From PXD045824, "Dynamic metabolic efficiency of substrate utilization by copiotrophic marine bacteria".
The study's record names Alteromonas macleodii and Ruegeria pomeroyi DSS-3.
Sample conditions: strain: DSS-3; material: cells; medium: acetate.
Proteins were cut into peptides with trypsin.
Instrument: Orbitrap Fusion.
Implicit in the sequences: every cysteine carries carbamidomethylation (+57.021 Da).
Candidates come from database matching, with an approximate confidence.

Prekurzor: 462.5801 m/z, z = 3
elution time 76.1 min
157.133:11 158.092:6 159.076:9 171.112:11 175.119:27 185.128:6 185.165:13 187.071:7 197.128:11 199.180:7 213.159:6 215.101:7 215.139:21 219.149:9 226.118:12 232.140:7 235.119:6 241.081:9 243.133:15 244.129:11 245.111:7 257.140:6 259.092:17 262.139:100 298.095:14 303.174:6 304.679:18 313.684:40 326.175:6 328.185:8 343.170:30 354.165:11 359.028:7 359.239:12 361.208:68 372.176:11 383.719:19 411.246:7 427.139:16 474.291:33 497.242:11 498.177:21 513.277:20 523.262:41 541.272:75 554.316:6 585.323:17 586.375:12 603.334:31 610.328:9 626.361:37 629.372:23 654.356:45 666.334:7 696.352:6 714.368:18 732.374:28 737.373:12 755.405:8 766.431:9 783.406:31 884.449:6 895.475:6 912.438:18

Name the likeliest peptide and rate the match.
* GERPTLEEIVDK - firm

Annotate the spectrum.
262.139	y2
361.208	y3
474.291	y4
603.334	y5
732.374	y6
187.071	b2
343.170	b3
541.272	b5
654.356	b6
783.406	b7
912.438	b8
244.129	y2-H2O
245.111	y2-NH3
585.323	y5-H2O
714.368	y6-H2O
523.262	b5-H2O
159.076	a2
513.277	a5
626.361	a6
755.405	a7
884.449	a8
185.165	IV-CO internal
197.128	TL-H2O internal
213.159	IV internal
215.101	VD internal
215.139	TL internal
241.081	EE-H2O internal
243.133	LE internal
259.092	EE internal
328.185	IVD internal
354.165	LEE-H2O internal
372.176	LEE internal
Further peaks fit a co-eluting peptide: CHEAPFVLEHGQIVGR/4 at m/z 462.98, with y1 175.119, y2 232.140, b2 298.095, b3 427.139, b4 498.177, y6 629.372, y7 766.431, y8 895.475